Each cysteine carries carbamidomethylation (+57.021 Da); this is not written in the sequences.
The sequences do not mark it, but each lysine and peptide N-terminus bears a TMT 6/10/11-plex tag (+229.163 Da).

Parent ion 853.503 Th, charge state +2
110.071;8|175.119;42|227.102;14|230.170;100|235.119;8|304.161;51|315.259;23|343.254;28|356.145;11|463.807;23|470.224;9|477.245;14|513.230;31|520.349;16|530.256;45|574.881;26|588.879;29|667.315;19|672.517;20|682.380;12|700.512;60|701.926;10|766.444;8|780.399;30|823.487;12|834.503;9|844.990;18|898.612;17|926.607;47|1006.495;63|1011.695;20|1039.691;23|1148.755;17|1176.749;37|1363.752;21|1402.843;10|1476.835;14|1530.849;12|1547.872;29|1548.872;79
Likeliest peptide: IKPEIHPEER
Est. probability: 99%
Mods: only the fixed ones | Chemical formula: C71[13C]8H130N18[15N]2O21 | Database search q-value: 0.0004 | Source protein: Cold shock domain-containing protein E1 (Csde1, Q91W50) | Location: 90-99 | Protein's organism: Mus musculus | Measured neutral mass: 1704.991 Da | Order not shown by the fragments: P3-E4, P7-E8
Assignments: 110.071 = Imm-H, 175.119 = y1, 227.102 = PE internal, 230.170 = cleaved tag, 235.119 = HP internal, 304.161 = y2, 315.259 = a1, 343.254 = b1, 356.145 = PEE internal, 477.245 = PEIH internal, 513.230 = y4-17, 520.349 = b5^2+, 530.256 = y4, 588.879 = b6^2+, 667.315 = y5, 672.517 = a2, 682.380 = y9^2+, 700.512 = b2, 701.926 = b8^2+, 766.444 = b9^2+, 780.399 = y6, 844.990 = prec-17^2+, 898.612 = a4, 926.607 = b4, 1006.495 = y8, 1011.695 = a5, 1039.691 = b5, 1148.755 = a6, 1176.749 = b6, 1363.752 = y9, 1402.843 = b8

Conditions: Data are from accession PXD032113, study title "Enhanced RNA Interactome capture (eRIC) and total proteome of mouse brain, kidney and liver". Organism of origin: Mus musculus. The sample: strain: C57BL/6J; genotype: wild type. Enzyme used for proteolysis: trypsin. Measured on Orbitrap Fusion Lumos.